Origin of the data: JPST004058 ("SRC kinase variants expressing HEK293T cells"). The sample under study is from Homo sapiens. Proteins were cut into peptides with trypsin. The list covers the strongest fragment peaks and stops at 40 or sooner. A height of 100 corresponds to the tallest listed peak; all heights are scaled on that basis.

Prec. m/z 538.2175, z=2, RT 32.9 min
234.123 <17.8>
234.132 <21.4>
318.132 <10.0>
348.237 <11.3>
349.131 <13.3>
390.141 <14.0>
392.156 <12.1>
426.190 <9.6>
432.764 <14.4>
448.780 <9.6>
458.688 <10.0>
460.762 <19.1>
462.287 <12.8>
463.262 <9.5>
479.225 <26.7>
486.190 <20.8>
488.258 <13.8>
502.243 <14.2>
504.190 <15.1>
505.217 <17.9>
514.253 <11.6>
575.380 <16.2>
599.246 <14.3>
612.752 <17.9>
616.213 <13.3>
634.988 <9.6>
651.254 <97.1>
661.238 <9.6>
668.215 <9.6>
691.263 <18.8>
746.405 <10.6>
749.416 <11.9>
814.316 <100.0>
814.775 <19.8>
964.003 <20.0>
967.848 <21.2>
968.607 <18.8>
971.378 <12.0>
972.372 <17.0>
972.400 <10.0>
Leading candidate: NFYFNY[+79.9663]K
P(correct): 0.99
Alternatives: nothing close
Modifications: phosphorylation on Y6 | Calculated monoisotopic mass: 1074.4212 Da | Explained intensity: 34% | Cleavages seen: 4 of 6 | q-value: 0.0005
Peak assignments:
* 390.141 = y2
* 504.190 = y3
* 651.254 = y4
* 814.316 = y5
* 234.123 = a2
* 668.215 = YFNY[+79.9663] internal